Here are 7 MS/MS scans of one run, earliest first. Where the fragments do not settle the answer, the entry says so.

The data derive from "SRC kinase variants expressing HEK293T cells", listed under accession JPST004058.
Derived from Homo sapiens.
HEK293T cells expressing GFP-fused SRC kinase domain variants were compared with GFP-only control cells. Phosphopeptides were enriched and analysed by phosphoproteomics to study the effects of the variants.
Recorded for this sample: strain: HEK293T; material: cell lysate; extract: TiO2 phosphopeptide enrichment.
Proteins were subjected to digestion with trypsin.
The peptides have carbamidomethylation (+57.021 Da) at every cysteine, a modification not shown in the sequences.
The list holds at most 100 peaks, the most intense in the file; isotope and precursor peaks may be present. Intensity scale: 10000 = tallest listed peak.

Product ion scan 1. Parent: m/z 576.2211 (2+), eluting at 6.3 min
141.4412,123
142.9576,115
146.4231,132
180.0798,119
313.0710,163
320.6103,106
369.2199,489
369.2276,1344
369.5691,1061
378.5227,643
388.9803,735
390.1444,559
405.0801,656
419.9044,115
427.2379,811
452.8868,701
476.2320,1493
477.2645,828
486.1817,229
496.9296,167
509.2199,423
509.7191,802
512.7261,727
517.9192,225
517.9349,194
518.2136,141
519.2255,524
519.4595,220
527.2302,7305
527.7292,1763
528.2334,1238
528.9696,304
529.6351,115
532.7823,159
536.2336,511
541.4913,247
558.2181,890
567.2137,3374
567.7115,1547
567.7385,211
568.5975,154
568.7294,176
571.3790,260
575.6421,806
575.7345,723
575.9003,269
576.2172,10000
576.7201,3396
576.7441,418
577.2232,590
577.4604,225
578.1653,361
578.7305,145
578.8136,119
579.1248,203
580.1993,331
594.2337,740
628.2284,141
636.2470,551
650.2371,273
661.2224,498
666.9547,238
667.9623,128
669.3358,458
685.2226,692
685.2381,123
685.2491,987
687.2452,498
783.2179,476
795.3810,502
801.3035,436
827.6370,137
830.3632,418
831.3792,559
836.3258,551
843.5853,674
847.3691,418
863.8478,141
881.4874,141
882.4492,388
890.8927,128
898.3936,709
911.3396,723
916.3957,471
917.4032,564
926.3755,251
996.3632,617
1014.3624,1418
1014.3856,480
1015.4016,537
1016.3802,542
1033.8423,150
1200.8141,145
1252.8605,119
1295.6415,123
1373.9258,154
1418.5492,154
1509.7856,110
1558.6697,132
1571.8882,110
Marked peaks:
369.2276  y3
847.3691  y8
1014.3624  y9
783.2179  b7
669.3358  y7-H2O
916.3957  y9-H3PO4
996.3632  y9-H2O
685.2381  b7-H3PO4
527.2302  precursor-H3PO4 2+
567.2137  precursor-H2O 2+
576.2172  precursor 2+
527.7292  precursor-H3PO4 2+ isotope
528.2334  precursor-H3PO4 2+ 2nd isotope
567.7115  precursor-H2O 2+ isotope
576.7201  precursor 2+ isotope
577.2232  precursor 2+ 2nd isotope
Candidate peptides:
1) HS[Phospho]CSGSSPPR - 60%
2) HSCSGSS[Phospho]PPR - 15%
3) HSCS[Phospho]GSSPPR - 10%
4) anything else - 15%
These differ only in where the modification sits.
Precursor neutral mass: 1150.428 Da

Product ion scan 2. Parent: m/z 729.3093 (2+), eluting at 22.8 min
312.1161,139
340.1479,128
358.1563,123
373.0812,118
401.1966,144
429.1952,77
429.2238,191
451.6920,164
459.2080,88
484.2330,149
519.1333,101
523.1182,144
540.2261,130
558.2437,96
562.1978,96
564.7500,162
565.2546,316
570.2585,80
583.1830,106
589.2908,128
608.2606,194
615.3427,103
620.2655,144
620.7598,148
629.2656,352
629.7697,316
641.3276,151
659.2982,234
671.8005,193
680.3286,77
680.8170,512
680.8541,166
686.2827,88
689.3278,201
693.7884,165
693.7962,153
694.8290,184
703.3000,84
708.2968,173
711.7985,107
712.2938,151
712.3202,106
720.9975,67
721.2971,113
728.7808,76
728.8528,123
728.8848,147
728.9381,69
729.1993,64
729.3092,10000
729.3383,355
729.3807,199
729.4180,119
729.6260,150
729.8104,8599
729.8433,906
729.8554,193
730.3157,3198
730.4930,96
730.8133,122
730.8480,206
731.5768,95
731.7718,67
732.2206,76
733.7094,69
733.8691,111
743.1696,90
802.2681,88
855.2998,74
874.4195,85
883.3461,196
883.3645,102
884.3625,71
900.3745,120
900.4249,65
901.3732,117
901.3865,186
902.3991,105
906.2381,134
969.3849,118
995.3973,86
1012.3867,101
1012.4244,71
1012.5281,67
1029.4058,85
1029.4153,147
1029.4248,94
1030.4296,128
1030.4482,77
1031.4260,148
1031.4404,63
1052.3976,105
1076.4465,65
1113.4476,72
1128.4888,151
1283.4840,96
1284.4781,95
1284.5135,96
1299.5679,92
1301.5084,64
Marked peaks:
900.3745  y5
1029.4153  y6
1128.4888  y7
564.7500  y7 2+
629.2656  y8 2+
693.7884  y9 2+
429.1952  b4
558.2437  b5
721.2971  b6
1283.4840  b9
883.3461  y5-NH3
1012.3867  y6-NH3
620.2655  y8-H2O 2+
620.7598  y8-NH3 2+
312.1161  b3-H2O
540.2261  b5-H2O
703.3000  b6-H2O
680.3286  precursor-H3PO4 2+
729.3092  precursor 2+
629.7697  y8 2+ isotope
901.3732  y5 isotope
1284.4781  b9 isotope
Candidate peptides:
1) AEEVEYYY[Phospho]RR - 70%
2) AEEVEYY[Phospho]YRR - 25%
These differ only in where the modification sits.
Precursor neutral mass: 1456.604 Da

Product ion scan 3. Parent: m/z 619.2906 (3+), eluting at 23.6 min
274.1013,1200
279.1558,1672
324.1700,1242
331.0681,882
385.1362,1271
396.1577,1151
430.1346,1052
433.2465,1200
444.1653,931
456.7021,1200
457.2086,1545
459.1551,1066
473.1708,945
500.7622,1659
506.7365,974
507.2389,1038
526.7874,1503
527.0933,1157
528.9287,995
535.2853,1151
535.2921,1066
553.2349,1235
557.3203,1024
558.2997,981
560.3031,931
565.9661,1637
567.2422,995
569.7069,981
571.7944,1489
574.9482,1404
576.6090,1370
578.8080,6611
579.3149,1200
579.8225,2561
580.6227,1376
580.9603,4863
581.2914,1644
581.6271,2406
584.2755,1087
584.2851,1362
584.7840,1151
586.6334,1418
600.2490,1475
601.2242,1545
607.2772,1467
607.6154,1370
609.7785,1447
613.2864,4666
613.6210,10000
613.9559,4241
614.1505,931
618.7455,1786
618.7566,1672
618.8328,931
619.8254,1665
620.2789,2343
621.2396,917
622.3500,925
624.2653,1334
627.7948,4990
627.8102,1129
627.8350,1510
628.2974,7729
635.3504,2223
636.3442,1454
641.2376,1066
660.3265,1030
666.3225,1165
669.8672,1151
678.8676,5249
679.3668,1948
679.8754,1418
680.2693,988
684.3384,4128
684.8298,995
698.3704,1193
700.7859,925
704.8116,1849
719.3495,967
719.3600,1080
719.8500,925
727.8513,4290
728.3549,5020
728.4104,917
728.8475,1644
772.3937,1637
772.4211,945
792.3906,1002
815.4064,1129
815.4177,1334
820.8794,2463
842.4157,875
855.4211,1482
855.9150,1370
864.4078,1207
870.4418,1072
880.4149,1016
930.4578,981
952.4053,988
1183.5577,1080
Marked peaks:
557.3203  y4
279.1558  y4 2+
584.2755  y10 2+
627.7948  y11 2+
684.3384  y12 2+
727.8513  y13 2+
792.3906  y14 2+
820.8794  y15 2+
864.4078  y16 2+
535.2921  y10-H3PO4 2+
578.8080  y11-H3PO4 2+
635.3504  y12-H3PO4 2+
678.8676  y13-H3PO4 2+
719.3495  y13-NH3 2+
815.4177  y16-H3PO4 2+
385.1362  b4-NH3
586.6334  precursor-H3PO4 3+
613.2864  precursor-H2O 3+
613.6210  precursor-NH3 3+
274.1013  int. SGE
579.3149  y11-H3PO4 2+ isotope
613.9559  precursor-NH3 3+ isotope
679.3668  y13-H3PO4 2+ isotope
719.8500  y13-NH3 2+ isotope
728.3549  y13 2+ isotope
Candidate peptides:
1) QSGESLSSTALGT[Phospho]PERR - 45%
2) QSGESLSS[Phospho]TALGTPERR - 40%
3) QSGESLSST[Phospho]ALGTPERR - 10%
These differ only in where the modification sits.
Precursor neutral mass: 1854.850 Da

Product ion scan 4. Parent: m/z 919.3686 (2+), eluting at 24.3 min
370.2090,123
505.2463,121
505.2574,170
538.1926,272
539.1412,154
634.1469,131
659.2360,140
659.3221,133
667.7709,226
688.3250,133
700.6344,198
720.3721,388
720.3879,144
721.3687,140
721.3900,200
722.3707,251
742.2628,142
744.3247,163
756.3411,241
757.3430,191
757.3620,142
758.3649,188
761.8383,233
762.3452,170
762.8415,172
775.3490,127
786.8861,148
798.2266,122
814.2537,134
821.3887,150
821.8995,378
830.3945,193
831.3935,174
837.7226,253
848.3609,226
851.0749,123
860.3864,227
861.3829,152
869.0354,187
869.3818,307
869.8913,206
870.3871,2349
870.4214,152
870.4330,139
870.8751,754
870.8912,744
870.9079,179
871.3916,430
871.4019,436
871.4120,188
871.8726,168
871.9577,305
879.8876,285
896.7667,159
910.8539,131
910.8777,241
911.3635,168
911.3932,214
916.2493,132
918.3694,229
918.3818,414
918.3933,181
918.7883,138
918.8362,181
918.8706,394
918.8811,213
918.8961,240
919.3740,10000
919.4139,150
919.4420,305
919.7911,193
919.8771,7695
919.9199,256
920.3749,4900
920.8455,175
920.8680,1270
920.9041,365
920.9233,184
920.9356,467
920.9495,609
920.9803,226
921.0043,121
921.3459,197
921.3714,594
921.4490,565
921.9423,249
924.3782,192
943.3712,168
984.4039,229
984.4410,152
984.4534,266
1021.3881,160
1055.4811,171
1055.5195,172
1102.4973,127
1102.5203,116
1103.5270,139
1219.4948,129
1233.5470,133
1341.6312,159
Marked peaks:
720.3721  y6
984.4039  y8
505.2463  y4-NH3
756.3411  b6-H3PO4
742.2628  b12-NH3 2+
870.3871  precursor-H3PO4 2+
910.8539  precursor-NH3 2+
721.3687  y6 isotope
757.3430  b6-H3PO4 isotope
911.3635  precursor-NH3 2+ isotope
Candidate peptides:
1) RSQWES[Phospho]PS[Phospho]PTPSYR - 50%
2) RS[Phospho]QWESPS[Phospho]PTPSYR - 35%
3) anything else - 15%
These differ only in where the modification sits.
Precursor neutral mass: 1836.723 Da

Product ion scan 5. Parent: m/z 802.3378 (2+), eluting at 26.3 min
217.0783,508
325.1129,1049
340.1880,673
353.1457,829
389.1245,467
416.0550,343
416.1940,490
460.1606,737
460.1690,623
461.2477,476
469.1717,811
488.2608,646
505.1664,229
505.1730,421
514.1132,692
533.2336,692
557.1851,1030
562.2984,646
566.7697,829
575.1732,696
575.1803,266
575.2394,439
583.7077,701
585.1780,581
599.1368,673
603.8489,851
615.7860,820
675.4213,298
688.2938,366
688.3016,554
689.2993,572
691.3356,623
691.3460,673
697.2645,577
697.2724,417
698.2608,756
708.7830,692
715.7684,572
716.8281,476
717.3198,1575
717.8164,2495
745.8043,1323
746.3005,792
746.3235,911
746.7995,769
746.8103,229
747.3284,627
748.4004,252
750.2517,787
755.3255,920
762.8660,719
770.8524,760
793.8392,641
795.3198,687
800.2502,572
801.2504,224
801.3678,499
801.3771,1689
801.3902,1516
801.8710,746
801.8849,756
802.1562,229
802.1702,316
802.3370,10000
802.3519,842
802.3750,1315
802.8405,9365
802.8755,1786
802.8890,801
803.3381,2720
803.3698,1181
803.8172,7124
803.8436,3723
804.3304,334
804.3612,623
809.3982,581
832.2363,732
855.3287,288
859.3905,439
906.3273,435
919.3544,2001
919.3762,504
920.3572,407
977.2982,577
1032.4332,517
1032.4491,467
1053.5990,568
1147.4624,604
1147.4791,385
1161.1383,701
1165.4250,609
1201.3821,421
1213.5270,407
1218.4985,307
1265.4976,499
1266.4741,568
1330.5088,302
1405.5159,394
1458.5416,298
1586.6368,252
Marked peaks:
461.2477  y3
562.2984  y4
691.3460  y5
697.2724  y10 2+
745.8043  y11 2+
340.1880  b3
697.2645  b5
793.8392  precursor-NH3 2+
802.3370  precursor 2+
746.3005  y11 2+ isotope
746.7995  y11 2+ 2nd isotope
802.8405  precursor 2+ isotope
803.3381  precursor 2+ 2nd isotope
803.8436  precursor 2+ 3rd isotope
Candidate peptides:
1) LPENY[Phospho]TDETWQK - 90%
Theoretical neutral mass: 1602.6603 Da | Explained intensity: 34% | Precursor neutral mass: 1602.661 Da

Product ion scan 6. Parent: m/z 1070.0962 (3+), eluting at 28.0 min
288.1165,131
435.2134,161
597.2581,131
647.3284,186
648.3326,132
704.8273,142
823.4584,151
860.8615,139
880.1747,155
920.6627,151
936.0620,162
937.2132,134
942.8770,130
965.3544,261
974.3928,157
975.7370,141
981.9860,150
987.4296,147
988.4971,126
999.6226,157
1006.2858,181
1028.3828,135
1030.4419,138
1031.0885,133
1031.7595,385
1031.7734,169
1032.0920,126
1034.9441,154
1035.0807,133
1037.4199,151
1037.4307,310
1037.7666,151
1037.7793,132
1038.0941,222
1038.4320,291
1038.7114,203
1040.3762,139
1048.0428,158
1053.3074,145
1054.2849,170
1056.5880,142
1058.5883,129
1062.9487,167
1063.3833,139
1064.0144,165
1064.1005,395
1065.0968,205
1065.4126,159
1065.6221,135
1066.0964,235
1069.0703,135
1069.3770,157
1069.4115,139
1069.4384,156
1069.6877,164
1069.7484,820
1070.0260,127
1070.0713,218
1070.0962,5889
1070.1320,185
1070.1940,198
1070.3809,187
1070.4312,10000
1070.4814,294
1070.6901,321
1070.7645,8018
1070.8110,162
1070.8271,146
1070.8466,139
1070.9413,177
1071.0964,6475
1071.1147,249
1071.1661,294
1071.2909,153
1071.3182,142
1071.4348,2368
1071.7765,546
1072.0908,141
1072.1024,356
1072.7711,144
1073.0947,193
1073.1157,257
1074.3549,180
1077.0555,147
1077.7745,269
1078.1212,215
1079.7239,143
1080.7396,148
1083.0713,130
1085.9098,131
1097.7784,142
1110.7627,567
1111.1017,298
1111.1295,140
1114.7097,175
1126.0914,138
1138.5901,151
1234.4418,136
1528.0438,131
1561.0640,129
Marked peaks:
647.3284  y11 2+
974.3928  y25 3+
288.1165  b3
860.8615  y14-NH3 2+
1037.4307  precursor-H3PO4 3+
1064.1005  precursor-H2O 3+
1070.0962  precursor 3+
1037.7666  precursor-H3PO4 3+ isotope
1038.0941  precursor-H3PO4 3+ 2nd isotope
1038.4320  precursor-H3PO4 3+ 3rd isotope
Candidate peptides:
1) GTEPS[Phospho]TDGETSEAESNY[Phospho]SVSEHHDTILR - 20%
2) GTEPST[Phospho]DGETSEAESNY[Phospho]SVSEHHDTILR - 5%
3) anything else - 75%
These differ only in where the modification sits.
Precursor neutral mass: 3207.267 Da

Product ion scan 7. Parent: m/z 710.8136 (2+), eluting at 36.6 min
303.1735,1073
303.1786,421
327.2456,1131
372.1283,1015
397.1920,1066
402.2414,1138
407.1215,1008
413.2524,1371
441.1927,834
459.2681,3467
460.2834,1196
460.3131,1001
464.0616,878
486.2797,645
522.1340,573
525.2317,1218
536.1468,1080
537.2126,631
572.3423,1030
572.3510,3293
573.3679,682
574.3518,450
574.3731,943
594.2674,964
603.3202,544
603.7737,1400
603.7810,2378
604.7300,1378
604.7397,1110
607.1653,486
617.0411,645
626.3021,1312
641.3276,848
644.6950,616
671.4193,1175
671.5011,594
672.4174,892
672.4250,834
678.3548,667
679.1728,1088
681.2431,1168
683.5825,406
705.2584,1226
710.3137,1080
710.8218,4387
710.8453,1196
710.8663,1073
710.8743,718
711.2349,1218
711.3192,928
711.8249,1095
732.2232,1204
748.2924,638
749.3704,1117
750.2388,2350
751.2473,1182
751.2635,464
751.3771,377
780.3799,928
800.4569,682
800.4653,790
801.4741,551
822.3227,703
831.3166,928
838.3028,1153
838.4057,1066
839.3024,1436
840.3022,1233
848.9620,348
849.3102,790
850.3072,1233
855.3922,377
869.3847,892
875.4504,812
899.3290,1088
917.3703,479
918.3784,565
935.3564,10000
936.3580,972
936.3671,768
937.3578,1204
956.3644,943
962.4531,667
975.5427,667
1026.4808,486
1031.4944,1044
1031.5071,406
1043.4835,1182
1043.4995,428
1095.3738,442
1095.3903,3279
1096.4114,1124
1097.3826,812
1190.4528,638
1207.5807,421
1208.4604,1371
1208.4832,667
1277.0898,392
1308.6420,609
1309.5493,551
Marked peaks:
537.2126  y3
838.3028  y6
935.3564  y7
1095.3903  y8
1208.4604  y9
604.7397  y9 2+
486.2797  b4
1031.4944  b9
705.2584  y5-H2O
1190.4528  y9-H2O
710.8218  precursor 2+
936.3580  y7 isotope
936.3671  y7 isotope
Candidate peptides:
1) LVICPDEGFY[Phospho]K - 99%
Theoretical neutral mass: 1419.6146 Da | Explained intensity: 25% | Precursor neutral mass: 1419.613 Da